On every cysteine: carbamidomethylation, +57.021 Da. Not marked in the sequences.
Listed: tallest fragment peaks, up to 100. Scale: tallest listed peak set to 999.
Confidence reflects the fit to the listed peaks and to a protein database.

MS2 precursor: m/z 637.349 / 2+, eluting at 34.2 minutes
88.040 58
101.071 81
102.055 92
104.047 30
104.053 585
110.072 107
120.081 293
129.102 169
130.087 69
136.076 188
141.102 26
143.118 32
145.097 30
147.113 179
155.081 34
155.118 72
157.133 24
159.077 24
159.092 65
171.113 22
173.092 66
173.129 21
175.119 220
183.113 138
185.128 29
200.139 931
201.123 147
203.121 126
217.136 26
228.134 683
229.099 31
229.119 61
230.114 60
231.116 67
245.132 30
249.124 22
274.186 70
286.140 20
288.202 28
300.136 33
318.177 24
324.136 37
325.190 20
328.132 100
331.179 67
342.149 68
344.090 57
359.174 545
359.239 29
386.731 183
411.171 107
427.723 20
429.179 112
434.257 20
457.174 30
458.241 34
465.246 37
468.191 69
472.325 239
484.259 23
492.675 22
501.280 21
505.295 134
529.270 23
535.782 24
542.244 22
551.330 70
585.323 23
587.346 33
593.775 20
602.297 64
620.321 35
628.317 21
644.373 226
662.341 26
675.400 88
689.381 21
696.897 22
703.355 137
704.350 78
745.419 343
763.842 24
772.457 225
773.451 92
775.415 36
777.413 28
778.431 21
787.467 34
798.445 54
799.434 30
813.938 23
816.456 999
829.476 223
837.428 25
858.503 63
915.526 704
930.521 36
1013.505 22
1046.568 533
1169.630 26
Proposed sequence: NLMVATGDLAIR (99%)
Calculated mass: 1272.6860 Da
From protein: Condensin complex subunit 1 (NCAPD2, Q15021)
Protein positions: 1074-1085
Protein's organism: Homo sapiens
Assignments: 88.040 immonium D, 104.053 immonium M, 143.118 int. VA-CO, 145.097 int. AT-CO, 155.081 int. AT-H2O, 157.133 int. LA-CO, 159.077 int. TG, 171.113 int. VA, 173.092 int. AT, 175.119 y1, 185.128 int. LA, 200.139 a2, 201.123 int. DL-CO, 203.121 int. MV-CO, 217.136 int. LM-CO, 228.134 b2, 229.119 int. DL, 230.114 int. ATG, 231.116 int. MV, 245.132 int. LM, 286.140 int. GDL, 288.202 y2, 331.179 a3, 342.149 b3-NH3, 359.174 b3, 359.239 y3, 458.241 b4, 472.325 y4, 529.270 b5, 587.346 y5, 644.373 y6, 745.419 y7, 798.445 y8-H2O, 799.434 y8-NH3, 816.456 y8, 915.526 y9, 1046.568 y10

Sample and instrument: Taxonomy: Homo sapiens. Conditions of this sample: run type: fraction series; strain: Hep3B; material: cells; health: hepatocellular carcinoma; method: Q Exactive, data-dependent LC-MS/MS; fraction: fraction 9. Fragmentation used: HCD.